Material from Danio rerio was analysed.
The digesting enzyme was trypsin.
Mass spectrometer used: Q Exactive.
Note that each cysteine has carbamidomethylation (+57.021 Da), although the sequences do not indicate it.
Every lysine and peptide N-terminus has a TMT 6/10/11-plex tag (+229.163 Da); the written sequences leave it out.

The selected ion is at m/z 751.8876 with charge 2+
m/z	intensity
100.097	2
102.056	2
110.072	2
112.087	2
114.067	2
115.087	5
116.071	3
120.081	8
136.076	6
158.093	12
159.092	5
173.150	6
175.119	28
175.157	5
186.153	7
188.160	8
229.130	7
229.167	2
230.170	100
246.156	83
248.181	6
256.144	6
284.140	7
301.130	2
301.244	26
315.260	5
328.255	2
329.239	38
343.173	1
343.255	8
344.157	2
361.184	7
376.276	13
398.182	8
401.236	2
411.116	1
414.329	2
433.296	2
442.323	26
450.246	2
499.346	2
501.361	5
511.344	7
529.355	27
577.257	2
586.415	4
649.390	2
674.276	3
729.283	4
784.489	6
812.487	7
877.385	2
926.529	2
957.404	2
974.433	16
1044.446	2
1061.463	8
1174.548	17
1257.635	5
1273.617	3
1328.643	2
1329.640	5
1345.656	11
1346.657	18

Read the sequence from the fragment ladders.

Precursor m/z 751.8876 at 2+ works out to 1501.761 Da neutral mass.

y ladder, starting at 19.018 for water plus a proton, read from the C-terminus:
y1 175.119: +156.101 = R
y2 246.156: +71.037 = A
y3 361.184: +115.028 = D
y5 577.257: +216.073 = perhaps D + T, or E + S (order unknown)
y7 877.385: +300.128 = perhaps H + Y, or N + W (order unknown)
y8 974.433: +97.048 = P
y9 1061.463: +87.030 = S
y10 1174.548: +113.085 = L/I
Beyond the last y ion, up to the whole peptide (MH+): 328.22 = V with the terminal +229.16

b series, reading in from the N-terminus, initial value a proton (1.007):
b1 329.239: +328.232 = V with the terminal +229.16
b2 442.323: +113.084 = L/I
b3 529.355: +87.032 = S
b5 812.487: +283.132 = perhaps P + W (order unknown)
b6 926.529: +114.042 = N
b ion 1257.635: +331.106 = a gap that this step does not resolve
MH+ less water exceeds the last b ion by 227.12, corresponding to perhaps A + R, or L/I + N, or Q + V (order unknown)

The complement of y 877.385 lies 186.10 from b 812.487: W

Together the steps give VLSPWN(216.073 Da)DAR, with each open stretch written as its mass. Mass does not tell L from I, so L stands for either.

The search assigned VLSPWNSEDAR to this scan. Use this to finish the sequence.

SE weighs 216.075, for the gap of 216.073.
Peptide mass: 1501.773 Da (calculated).

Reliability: secure, 99%
Explained peaks: 102.06 imm(E) | 112.09 imm(R-NH3) | 158.09 y_1-NH3+ | 159.09 imm(W) | 175.12 y_1+ | 229.13 y_2-NH3+ | 230.17 intact tag | 246.16 y_2+ | 256.14 PW-CO internal | 284.14 PW internal | 301.13 WN internal | 301.24 a_1+ | 329.24 b_1+ | 343.17 y_3-H2O+ | 344.16 y_3-NH3+ | 361.18 y_3+ | 398.18 PWN internal | 414.33 a_2+ | 442.32 b_2+ | 501.36 a_3+ | 511.34 b_3-H2O+ | 529.36 b_3+ | 577.26 y_5+ | 674.28 y_6-NH3+ | 729.28 PWNSED internal | 784.49 a_5+ | 812.49 b_5+ | 877.39 y_7+ | 926.53 b_6+ | 957.40 y_8-NH3+ | 974.43 y_8+ | 1044.45 y_9-NH3+ | 1061.46 y_9+ | 1174.55 y_10+ | 1257.64 b_9+